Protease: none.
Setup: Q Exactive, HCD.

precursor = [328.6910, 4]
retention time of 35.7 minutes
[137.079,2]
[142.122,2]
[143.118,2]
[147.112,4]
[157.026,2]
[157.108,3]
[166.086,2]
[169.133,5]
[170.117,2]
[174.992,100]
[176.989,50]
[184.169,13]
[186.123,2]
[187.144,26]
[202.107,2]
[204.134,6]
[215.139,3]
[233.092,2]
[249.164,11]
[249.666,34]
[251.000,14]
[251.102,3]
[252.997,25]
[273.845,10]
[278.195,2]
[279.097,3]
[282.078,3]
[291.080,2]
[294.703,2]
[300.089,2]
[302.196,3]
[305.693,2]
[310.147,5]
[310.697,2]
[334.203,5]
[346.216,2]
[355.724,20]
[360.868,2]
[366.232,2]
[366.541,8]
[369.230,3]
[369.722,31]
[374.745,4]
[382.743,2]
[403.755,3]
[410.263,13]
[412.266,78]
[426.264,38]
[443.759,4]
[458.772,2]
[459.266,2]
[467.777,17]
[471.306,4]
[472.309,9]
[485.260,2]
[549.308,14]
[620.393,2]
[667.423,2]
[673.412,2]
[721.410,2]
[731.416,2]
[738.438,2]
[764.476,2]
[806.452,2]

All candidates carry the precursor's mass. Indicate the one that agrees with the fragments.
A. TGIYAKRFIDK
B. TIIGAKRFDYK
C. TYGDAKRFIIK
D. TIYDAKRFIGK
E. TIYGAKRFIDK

TIYDAKRFIGK, choice D. Series b and y, matched ions: 2 for A, 4 for B, 2 for C, 11 for D and 6 for E.

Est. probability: 99%
Fragment matches: 147.112: y1, 186.123: y2-H2O, 187.144: a2, 204.134: y2, 215.139: b2, 273.845: y7+++, 310.697: y5++, 366.232: y6-NH3++, 366.541: y9+++, 374.745: y6++, 410.263: y7++, 458.772: y8-H2O++, 459.266: y8-NH3++, 467.777: y8++, 549.308: y9++, 620.393: y5